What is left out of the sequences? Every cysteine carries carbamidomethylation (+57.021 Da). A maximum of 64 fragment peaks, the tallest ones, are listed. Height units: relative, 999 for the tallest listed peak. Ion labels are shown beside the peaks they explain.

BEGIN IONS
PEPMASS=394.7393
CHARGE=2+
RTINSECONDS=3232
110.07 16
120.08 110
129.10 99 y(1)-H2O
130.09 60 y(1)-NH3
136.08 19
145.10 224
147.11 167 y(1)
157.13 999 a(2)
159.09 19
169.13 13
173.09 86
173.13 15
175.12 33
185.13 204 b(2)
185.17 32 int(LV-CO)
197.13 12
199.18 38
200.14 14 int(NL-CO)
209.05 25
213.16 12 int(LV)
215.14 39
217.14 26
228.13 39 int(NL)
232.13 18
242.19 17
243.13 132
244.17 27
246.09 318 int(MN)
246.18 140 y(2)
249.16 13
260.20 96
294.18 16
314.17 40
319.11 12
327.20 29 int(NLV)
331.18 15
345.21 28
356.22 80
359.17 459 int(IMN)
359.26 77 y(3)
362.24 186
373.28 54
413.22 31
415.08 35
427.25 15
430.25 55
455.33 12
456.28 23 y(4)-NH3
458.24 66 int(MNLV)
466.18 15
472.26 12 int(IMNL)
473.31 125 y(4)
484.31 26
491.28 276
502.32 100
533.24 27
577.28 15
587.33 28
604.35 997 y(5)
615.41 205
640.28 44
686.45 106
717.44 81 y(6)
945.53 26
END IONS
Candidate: AIMNLVK
Assignment confidence: secure
Could also be: none
Mods: none
Molecular formula: C35H65N9O9S
Calculated mass: 787.4626 Da
Error: +1.8 ppm
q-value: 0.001
Neutral mass: 787.464 Da
Residues whose order the peaks leave open: none

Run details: Protease: trypsin. Note that the instrument was Orbitrap Exploris 480.